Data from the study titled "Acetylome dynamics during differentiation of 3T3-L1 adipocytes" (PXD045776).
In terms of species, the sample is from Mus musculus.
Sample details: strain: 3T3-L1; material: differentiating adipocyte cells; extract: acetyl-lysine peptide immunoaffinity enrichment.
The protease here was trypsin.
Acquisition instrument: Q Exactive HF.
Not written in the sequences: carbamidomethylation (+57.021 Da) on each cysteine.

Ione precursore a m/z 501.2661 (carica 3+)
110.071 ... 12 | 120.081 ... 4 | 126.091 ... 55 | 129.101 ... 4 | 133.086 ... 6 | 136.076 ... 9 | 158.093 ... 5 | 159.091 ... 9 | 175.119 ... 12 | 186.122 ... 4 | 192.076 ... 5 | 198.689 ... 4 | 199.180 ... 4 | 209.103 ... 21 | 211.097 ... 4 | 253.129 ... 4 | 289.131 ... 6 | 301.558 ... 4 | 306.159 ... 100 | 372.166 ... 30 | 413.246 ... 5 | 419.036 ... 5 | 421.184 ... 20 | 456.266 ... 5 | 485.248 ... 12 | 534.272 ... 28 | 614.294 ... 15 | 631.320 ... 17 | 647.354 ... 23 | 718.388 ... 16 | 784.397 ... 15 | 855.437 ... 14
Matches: {"AHYLEK[+42.0106]ALLDMR": 0.99}
Intensity explained: 83%; Bond coverage: 10 of 11; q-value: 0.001; Protein match: Carnitine O-acetyltransferase (Crat, P47934); Residues: 604-615; Organism: Mus musculus; Measured neutral mass: 1500.776 Da; Cleavage: one end was not made by the enzyme
Interpreted peaks: {"imm(H)": 110.071, "imm(K(ac)-NH3)": 126.091, "imm(Y)": 136.076, "y_1-NH3": 158.093, "y_1": 175.119, "b_2": 209.103, "y_3(2+)": 211.097, "y_2-NH3": 289.131, "y_2": 306.159, "b_3": 372.166, "y_3": 421.184, "b_4": 485.248, "y_4": 534.272, "b_5": 614.294, "y_5": 647.354, "y_6": 718.388, "b_6": 784.397, "b_7": 855.437}